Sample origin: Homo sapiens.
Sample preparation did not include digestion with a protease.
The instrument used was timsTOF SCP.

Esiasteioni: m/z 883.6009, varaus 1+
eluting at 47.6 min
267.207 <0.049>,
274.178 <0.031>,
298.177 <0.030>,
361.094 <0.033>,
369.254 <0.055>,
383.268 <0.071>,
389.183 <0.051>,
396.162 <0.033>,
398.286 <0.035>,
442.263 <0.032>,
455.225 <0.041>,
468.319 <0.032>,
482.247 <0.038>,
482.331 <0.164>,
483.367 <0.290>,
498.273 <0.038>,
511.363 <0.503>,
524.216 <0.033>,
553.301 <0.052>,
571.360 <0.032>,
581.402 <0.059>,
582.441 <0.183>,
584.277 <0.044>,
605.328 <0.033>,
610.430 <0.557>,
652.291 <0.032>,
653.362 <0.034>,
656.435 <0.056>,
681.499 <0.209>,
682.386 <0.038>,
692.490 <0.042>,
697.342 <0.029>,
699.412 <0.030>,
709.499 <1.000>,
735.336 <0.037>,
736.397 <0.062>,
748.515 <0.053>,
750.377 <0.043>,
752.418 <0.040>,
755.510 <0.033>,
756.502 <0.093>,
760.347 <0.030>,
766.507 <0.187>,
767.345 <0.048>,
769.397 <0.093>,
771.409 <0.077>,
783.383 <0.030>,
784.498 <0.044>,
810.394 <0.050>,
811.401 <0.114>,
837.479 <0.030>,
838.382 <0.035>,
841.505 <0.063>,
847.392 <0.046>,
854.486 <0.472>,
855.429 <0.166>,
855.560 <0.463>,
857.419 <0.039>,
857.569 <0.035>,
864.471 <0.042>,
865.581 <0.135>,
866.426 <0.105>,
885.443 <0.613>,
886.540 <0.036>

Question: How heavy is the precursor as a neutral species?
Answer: Take the m/z, subtract 1.00728, multiply what remains by 1, and you get 882.594 Da.

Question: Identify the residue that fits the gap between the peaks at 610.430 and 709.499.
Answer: The match is valine (V): gap 99.069, residue mass 99.068.

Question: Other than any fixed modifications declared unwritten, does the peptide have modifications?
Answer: Modifications to report: none.

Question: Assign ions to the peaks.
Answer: 274.178 (y3); 656.435 (y7); 755.510 (y8); 511.363 (b5); 610.430 (b6); 709.499 (b7); 748.515 (b8-H2O); 483.367 (a5); 582.441 (a6); 681.499 (a7); 865.581 (prec-H2O); 369.254 (GIVV internal); 383.268 (VLGI internal)

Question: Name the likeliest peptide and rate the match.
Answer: KVLGIVVGV 0.99